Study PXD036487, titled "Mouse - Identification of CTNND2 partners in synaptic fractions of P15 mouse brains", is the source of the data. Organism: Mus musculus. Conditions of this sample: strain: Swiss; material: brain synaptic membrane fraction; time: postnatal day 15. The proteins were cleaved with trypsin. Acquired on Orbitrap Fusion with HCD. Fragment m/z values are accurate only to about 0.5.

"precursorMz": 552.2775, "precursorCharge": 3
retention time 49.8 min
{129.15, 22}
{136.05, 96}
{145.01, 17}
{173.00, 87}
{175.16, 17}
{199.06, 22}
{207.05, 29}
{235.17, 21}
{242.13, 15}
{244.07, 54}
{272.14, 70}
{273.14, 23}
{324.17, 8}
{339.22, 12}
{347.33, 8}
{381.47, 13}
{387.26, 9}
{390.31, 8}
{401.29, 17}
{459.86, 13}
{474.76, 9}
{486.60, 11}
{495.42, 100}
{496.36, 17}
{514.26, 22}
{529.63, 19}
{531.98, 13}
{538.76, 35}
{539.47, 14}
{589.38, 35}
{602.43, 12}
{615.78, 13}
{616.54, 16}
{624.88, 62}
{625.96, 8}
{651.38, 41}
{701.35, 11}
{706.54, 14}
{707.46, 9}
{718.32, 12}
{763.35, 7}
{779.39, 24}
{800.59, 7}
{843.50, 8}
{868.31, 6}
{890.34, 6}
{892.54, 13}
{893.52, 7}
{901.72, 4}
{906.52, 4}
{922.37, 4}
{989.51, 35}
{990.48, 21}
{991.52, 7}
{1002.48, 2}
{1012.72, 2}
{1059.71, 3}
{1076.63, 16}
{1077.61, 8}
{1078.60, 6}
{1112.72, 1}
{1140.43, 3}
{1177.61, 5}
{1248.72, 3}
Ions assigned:
- 136.05: Y immonium
- 145.01: a2
- 173.00: b2
- 175.16: y1
- 244.07: b3
- 272.14: y2
- 390.31: y6^2
- 401.29: y3
- 495.42: y8^2
- 514.26: y4
- 538.76: y9^2
- 589.38: y10^2
- 615.78: y11-H2O^2
- 624.88: y11^2
- 651.38: y5
- 706.54: y12^2
- 763.35: b8
- 779.39: y6
- 892.54: y7
- 893.52: y7 13C
- 989.51: y8
- 990.48: y8 13C
- 1076.63: y9
- 1077.61: y9 13C
- 1177.61: y10
- 1248.72: y11
First choice: DGAYATSPLQHLEPR [0.99]
Chemical formula: C72H111N21O24 | Monoisotopic mass: 1653.8111 Da | Share of listed intensity explained: 67% | Bonds covered: 13 of 14 | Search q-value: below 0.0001 | Neutral mass: 1653.811 Da | Residues whose order the peaks leave open: D1-G2